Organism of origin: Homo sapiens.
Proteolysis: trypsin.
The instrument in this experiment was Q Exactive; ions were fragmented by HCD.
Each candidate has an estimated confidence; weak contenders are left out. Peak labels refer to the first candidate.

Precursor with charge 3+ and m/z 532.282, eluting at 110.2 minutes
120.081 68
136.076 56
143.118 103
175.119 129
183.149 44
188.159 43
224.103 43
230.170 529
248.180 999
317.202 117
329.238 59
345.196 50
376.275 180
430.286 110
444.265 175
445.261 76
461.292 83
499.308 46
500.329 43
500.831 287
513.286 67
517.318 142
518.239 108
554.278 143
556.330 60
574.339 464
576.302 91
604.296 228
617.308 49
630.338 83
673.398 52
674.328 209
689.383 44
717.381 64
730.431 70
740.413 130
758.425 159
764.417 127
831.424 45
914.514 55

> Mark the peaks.
175.119 y1+, 554.278 y4+, 764.417 y6+, 329.238 b1+, 444.265 b2+, 604.296 b3+, 717.381 b4+, 831.424 b5+, 576.302 a3+, 689.383 a4+, 230.170 whole tag

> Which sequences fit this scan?
#1 [TMT6plex]-VDC[Carbamidomethyl]LNPINHQR: almost certain